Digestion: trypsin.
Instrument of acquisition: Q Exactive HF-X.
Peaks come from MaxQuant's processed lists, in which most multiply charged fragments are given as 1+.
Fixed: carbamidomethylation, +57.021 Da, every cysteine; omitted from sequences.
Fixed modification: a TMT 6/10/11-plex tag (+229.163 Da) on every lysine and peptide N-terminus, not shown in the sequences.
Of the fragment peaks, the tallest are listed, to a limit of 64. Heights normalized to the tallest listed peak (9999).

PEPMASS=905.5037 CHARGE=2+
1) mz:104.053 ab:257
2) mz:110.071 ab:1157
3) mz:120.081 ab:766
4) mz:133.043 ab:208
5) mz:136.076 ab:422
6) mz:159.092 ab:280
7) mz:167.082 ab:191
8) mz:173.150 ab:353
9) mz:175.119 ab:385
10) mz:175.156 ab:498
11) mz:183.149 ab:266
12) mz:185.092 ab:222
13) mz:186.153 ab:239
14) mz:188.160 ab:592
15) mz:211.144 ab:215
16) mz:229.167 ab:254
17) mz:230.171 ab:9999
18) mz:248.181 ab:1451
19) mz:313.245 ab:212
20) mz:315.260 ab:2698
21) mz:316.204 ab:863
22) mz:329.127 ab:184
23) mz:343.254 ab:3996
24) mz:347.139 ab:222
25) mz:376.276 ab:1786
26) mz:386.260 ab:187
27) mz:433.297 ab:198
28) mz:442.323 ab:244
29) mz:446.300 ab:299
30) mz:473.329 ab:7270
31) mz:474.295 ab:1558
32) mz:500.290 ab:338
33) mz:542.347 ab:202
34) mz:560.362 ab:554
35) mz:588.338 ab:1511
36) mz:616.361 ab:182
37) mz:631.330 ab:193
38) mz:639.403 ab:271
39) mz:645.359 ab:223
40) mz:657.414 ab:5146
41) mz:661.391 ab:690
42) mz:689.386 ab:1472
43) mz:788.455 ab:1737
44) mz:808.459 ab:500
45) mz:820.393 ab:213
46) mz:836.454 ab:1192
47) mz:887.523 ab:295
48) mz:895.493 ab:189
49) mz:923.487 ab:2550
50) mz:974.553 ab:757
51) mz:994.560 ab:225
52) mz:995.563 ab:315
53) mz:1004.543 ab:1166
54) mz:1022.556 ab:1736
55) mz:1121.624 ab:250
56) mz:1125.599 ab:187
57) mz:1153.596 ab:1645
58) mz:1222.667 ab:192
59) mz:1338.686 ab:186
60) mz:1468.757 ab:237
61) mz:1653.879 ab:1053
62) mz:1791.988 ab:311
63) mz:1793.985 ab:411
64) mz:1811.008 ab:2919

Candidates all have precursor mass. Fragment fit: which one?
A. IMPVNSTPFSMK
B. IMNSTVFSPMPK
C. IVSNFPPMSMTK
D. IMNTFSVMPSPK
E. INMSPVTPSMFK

Answer: D, IMNTFSVMPSPK.

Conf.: almost certain, 99%
Peaks accounted for: whole tag at 230.171; y2 at 473.329; y4 at 657.414; b1 at 343.254; a1 at 315.260; b6 at 923.487; y1 at 376.276; y5 at 788.455; b7 at 1022.556; b8 at 1153.596; b2 at 474.295; b3 at 588.338; b4 at 689.386; b5 at 836.454; b7-H2O at 1004.543; Imm-F at 120.081; y7 at 974.553; a4 at 661.391; y3 at 560.362; a5 at 808.459; a2 at 446.300; y6 at 887.523; y4-H2O at 639.403; Imm-M at 104.053; y8 at 1121.624; a7 at 994.560; int MNT at 347.139; int PS at 185.092; y3-H2O at 542.347; y9 at 1222.667; int PS-H2O at 167.082; a6 at 895.493; a8 at 1125.599; int MNT-H2O at 329.127